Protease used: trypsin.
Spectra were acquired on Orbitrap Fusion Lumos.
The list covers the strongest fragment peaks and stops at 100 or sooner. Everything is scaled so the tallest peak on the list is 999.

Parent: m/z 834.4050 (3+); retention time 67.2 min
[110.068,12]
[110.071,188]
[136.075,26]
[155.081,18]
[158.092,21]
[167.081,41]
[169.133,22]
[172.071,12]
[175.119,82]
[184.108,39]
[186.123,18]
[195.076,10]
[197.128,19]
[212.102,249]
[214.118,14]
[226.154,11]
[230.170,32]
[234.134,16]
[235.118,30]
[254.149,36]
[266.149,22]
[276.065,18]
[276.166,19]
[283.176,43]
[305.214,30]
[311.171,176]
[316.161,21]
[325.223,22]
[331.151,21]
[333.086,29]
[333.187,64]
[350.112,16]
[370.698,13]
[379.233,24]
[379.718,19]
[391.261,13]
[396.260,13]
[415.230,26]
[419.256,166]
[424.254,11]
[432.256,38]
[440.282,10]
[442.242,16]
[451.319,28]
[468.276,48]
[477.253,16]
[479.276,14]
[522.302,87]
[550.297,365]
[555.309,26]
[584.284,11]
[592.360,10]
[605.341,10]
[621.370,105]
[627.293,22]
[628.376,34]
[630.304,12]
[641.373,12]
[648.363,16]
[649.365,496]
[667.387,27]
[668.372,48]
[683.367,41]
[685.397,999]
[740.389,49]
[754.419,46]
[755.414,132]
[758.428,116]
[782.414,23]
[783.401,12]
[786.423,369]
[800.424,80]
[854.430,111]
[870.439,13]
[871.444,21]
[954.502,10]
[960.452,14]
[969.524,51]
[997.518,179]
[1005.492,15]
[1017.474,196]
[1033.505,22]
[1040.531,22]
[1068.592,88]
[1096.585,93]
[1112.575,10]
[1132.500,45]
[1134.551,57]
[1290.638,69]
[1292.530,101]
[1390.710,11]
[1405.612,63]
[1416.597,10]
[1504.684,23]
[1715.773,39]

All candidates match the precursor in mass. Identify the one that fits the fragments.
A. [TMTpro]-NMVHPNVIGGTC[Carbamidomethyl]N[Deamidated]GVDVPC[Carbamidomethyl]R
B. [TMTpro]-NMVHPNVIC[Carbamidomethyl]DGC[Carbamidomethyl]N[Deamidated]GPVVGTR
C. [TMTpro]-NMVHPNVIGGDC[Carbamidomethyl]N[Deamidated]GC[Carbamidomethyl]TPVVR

B, namely [TMTpro]-NMVHPNVIC[Carbamidomethyl]DGC[Carbamidomethyl]N[Deamidated]GPVVGTR.

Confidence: very strong, 99%
Fragment matches:
110.071  imm(H)
155.081  internal GP
158.092  y1-17
169.133  internal PV-28
175.119  y1
184.108  internal PN-28
186.123  internal NV-28
197.128  internal PV
212.102  internal PN
214.118  internal NV
235.118  internal HP
254.149  internal GPV
276.065  internal C[Carbamidomethyl]D
276.166  y2
305.214  tag ion
311.171  internal PNV
316.161  y3-17
333.086  internal C[Carbamidomethyl]DG
333.187  y3
391.261  a1
415.230  y4-17
419.256  b1
424.254  internal PNVI
432.256  y4
442.242  b5(2+)
522.302  a2
550.297  b2
584.284  internal PNVIC[Carbamidomethyl]
605.341  b8(2+)
621.370  a3
628.376  y6
649.365  b3
667.387  y7-18
668.372  y7-17
685.397  y7
758.428  a4
782.414  y8-18
783.401  y8-17
786.423  b4
800.424  y8
960.452  y9
969.524  a6
997.518  b6
1017.474  y10
1068.592  a7
1096.585  b7
1132.500  y11
1292.530  y12
1405.612  y13
1504.684  y14
1715.773  y16